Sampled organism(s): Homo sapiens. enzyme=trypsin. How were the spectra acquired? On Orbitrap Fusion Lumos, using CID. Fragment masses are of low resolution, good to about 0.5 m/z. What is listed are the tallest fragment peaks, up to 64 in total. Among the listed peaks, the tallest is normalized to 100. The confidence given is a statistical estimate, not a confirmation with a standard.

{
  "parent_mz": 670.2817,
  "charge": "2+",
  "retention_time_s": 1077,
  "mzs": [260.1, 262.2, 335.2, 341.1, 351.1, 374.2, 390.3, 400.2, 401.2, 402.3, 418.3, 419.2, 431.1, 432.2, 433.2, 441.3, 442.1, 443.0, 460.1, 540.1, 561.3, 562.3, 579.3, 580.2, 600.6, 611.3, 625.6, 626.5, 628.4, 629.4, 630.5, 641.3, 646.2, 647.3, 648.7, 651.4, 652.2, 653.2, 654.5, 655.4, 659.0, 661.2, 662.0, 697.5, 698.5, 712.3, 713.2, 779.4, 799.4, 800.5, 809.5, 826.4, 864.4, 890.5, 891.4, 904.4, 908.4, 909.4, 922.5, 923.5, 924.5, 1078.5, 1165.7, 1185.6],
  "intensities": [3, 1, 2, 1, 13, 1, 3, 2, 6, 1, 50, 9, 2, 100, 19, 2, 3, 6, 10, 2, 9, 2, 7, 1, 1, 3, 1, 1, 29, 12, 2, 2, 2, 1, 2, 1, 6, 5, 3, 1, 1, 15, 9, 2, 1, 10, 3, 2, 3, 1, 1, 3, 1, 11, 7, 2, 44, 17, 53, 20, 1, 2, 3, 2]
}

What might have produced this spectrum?
C(+57.02)TRPIC(+47.98)EPC(+57.02)R
Probability correct: 0.90
Alternative assignments: none close

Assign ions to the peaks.
432.2 y3, 561.3 y4, 712.3 y5, 922.5 y7, 418.3 b3, 628.4 b5, 779.4 b6, 908.4 b7, 1165.7 b9, 401.2 b3-17, 611.3 b5-17, 890.5 b7-18, 390.3 a3, 661.2 prec-18^2, 402.3 b3-17+i, 419.2 b3+i, 433.2 y3+i, 562.3 y4+i, 629.4 b5+i, 713.2 y5+i, 909.4 b7+i, 923.5 y7+i